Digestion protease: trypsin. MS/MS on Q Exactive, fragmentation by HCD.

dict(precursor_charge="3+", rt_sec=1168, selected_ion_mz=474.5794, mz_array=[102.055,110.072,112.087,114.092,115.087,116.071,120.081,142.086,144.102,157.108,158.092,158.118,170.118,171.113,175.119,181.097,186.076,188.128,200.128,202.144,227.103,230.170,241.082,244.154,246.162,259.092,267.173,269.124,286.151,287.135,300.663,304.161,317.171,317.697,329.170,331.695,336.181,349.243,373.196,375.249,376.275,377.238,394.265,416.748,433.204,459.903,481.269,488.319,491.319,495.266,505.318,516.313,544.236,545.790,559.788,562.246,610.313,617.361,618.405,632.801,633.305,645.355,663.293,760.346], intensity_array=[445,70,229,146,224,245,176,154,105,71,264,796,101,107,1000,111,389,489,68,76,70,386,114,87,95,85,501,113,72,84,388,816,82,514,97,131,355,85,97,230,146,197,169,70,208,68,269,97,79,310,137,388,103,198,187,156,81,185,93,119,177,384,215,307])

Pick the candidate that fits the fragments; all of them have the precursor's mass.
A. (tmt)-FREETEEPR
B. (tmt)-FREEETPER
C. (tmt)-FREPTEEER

Candidate C, (tmt)-FREPTEEER. Series b and y, matched ions: 5 for A, 7 for B and 11 for C.

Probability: 0.99
Peak assignments: 102.055: imm. E, 112.087: imm. R-NH3, 120.081: imm. F, 157.108: y1-H2O, 158.092: y1-NH3, 175.119: y1, 230.170: tag ion, 267.173: b2(2+), 286.151: y2-H2O, 287.135: y2-NH3, 304.161: y2, 331.695: b3(2+), 349.243: a1, 377.238: b1, 433.204: y3, 495.266: b6(2+), 516.313: b2-NH3, 544.236: y4-H2O, 559.788: b7(2+), 562.246: y4, 645.355: b3-NH3, 663.293: y5, 760.346: y6